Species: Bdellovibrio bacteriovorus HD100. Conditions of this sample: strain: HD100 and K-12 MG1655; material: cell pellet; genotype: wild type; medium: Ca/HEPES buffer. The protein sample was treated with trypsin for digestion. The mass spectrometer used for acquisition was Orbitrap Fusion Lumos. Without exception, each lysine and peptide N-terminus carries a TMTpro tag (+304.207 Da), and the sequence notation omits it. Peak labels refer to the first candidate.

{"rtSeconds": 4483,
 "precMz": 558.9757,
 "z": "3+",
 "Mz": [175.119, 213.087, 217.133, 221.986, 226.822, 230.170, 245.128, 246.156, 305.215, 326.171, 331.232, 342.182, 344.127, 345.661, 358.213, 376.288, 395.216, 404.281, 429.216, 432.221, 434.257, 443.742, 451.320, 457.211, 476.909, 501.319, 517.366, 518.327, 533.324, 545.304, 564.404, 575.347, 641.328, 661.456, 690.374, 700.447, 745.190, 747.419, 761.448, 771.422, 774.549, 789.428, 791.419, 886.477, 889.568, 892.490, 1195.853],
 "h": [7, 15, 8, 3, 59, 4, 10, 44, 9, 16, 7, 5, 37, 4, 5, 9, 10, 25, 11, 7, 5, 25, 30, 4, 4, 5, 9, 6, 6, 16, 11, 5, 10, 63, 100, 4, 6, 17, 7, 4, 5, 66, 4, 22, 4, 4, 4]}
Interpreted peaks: 690.374 b4; 246.156 y2; 404.281 b1; 443.742 y8++; 886.477 y8; 545.304 y5; 245.128 int(PF); 395.216 y7++; 641.328 int(PPFLAD); 305.215 cleaved tag; 376.288 a1; 217.133 int(PF-CO); 175.119 y1; 432.221 y4; 518.327 b2; 342.182 int(PPF); 358.213 int(PFL); 575.347 b3
Candidates, best first:
* VNGDVPPFLADAR, confident, 99%
Theoretical neutral mass: 1673.9062 Da; Intensity explained: 43%; Cleavages seen: 10 of 12; From protein: histidine kinase (phoR, Q6MP47); Residues: 355-367; Organism: Bdellovibrio bacteriovorus; Neutral mass: 1673.905 Da; Order not shown by the fragments: P7-F8, A10-D11